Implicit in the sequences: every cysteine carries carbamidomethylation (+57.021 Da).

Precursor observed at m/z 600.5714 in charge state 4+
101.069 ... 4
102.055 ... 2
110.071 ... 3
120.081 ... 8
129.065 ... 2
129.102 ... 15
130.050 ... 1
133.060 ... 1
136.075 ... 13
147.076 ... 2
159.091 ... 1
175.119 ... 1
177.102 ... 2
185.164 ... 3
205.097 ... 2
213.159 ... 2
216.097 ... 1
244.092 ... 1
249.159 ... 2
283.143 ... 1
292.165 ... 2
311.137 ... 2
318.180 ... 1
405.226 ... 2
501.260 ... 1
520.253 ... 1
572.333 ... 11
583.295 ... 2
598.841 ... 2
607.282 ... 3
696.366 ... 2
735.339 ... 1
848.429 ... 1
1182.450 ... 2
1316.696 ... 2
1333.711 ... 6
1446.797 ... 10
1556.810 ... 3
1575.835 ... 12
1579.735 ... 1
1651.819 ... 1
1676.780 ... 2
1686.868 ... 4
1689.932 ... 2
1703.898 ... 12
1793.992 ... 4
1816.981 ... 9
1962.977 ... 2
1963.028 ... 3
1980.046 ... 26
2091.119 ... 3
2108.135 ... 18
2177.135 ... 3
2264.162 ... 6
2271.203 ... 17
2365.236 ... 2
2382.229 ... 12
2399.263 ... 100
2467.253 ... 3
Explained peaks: 175.119 (y1 +R), 405.226 (y3 +VM), 520.253 (y4 +D), 607.282 (y5 +S), 735.339 (y6 +Q), 1333.711 (y10), 1446.797 (y11 +L), 1575.835 (y12 +E), 1703.898 (y13 +Q), 1816.981 (y14 +I), 1980.046 (y15 +Y), 2108.135 (y16 +K), 2271.203 (y17 +Y), 129.065 (b2 +GA), 696.366 (b6), 1316.696 (y10-17), 1686.868 (y13-17), 1963.028 (y15-17), 2091.119 (y16-17), 283.143 (b5-18(2+)), 2399.263 (parent), 216.097 (int. QS), 292.165 (int. YK), 102.055 (imm. E), 136.075 (imm. Y), 159.091 (imm. W)
Sequence: GAYKYIQELWRKKQSDVMR [secure, 99%]
Mods: none
Elemental formula: C108H171N31O29S
Mass error: -0.6 ppm
Backbone bonds with an ion: 13 of 18
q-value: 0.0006
Protein match: Large ribosomal subunit protein eL15 (Rpl15, Q9CZM2)
Position in protein: 2-20
Protein's organism: Mus musculus

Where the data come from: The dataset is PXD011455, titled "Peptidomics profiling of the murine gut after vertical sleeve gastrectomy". organism=Mus musculus. Sample conditions: extract: 80% acetonitrile supernatant, HLB solid phase extraction, reduced and alkylated peptides. The peptides under study were measured in the absence of a protease digestion step. Instrument used: Q Exactive.